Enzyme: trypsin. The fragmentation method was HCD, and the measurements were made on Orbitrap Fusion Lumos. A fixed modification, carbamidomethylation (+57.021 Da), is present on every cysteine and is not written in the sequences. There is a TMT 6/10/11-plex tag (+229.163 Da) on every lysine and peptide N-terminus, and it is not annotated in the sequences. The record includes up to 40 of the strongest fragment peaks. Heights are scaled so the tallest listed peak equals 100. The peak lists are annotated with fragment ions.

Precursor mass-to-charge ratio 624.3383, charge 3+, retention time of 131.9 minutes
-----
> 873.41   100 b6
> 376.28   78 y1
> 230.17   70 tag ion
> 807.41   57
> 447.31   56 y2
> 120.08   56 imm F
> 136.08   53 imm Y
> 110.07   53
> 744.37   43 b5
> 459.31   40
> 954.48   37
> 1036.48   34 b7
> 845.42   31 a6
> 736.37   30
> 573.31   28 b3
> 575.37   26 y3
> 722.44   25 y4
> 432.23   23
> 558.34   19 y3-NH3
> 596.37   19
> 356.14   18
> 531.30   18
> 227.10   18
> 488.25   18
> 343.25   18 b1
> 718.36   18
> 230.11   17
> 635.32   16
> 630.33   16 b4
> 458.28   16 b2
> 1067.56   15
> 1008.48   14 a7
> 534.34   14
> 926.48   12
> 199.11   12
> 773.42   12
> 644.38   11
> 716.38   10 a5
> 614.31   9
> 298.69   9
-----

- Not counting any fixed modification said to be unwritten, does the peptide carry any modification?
  Yes. Modification entry: deamidation on N2.

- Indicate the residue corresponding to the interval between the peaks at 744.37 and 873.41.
  Observed 129.04, residue mass 129.04, matched to glutamate (E).

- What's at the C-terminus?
  K = lysine.

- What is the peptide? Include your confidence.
  LN[Deamidated]DGNEYLFQAK (very strong, 99%)

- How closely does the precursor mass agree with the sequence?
  Calculated m/z 624.3366 implies an error of +2.8 ppm.

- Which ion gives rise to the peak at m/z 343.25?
  The peak at m/z 343.25 is the ion b1, which here means the first residue (L), charge 1+.

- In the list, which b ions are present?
  b1, b2, b3, b4, b5, b6 and b7.

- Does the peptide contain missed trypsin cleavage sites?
  None present.